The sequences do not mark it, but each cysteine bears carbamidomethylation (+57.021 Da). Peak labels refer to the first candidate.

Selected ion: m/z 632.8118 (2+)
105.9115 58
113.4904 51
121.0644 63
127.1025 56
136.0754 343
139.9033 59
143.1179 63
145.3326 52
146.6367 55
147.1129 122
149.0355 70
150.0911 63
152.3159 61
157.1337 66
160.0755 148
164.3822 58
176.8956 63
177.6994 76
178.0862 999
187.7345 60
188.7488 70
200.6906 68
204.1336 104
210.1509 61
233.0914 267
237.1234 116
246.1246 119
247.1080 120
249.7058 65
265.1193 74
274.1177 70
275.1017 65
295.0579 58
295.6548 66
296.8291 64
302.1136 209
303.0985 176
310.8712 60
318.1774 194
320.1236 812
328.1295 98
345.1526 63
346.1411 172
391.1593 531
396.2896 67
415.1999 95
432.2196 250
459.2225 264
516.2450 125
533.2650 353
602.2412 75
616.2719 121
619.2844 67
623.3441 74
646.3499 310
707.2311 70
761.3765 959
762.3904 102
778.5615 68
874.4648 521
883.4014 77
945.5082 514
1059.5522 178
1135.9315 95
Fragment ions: 136.0754 imm(Y); 147.1129 y1+; 178.0862 a1+; 204.1336 y2+; 302.1136 b2-H2O+; 303.0985 b2-NH3+; 318.1774 y3+; 320.1236 b2+; 391.1593 b3+; 432.2196 y4+; 516.2450 y5-NH3+; 533.2650 y5+; 602.2412 b5-NH3+; 646.3499 y6+; 761.3765 y7+; 874.4648 y8+; 945.5082 y9+; 1059.5522 y10+
Shortlist:
#1 [Acetyl]-YNALDLTNNGK, 0.99
PTMs: acetylation on the N-terminus
Elemental formula: C54H85N15O20
Explained intensity: 63%
Bonds covered: 10 of 10
Taxon: Homo sapiens
Residues the ladder does not order: none

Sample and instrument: Species sampled: Homo sapiens. Protein cleavage by trypsin. Acquired with HCD fragmentation.